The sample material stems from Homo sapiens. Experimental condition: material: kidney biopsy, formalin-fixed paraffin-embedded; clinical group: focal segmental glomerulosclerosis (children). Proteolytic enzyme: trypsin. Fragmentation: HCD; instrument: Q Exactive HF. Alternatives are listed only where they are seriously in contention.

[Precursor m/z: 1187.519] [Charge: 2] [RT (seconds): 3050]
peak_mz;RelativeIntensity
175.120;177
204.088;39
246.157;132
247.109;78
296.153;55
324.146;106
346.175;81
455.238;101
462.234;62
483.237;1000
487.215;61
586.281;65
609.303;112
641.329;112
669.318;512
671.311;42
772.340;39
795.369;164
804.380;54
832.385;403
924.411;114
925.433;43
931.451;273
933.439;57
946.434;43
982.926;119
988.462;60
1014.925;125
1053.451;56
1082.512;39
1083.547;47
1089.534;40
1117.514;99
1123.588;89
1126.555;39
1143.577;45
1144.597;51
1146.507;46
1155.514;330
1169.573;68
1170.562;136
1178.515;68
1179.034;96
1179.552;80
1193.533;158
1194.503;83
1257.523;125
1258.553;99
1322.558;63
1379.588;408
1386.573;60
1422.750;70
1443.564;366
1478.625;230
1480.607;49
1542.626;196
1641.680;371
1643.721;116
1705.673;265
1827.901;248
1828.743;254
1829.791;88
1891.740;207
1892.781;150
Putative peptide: [Formyl]-AFVHWYVGEGM[Oxidation]EEGEFSEAR
Probability correct: 85%
Molecular formula: C106H144N26O35S | Backbone bonds with an ion: 15 of 19 | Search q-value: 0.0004 | Order not fixed by the main ion series: A1-F2, G10-M11, G14-E15, S17-E18
Annotated peaks:
- 175.12: y1
- 246.16: y2
- 247.11: b2
- 296.15: HW-CO internal
- 324.15: HW internal
- 346.18: b3
- 462.23: y4
- 483.24: b4
- 487.22: HWY internal
- 586.28: VHWY internal
- 609.30: y5
- 669.32: b5
- 795.37: y7
- 832.39: b6
- 924.41: y8
- 931.45: b7
- 982.93: y17-CH4SO^2
- 988.46: b8
- 1014.93: y17^2
- 1053.45: y9
- 1117.51: b9
- 1155.51: precursor-CH4SO^2
- 1178.52: precursor-H2O^2
- 1257.52: y11
- 1322.56: y12-CH4SO
- 1386.57: y12
- 1443.56: y13
- 1542.63: y14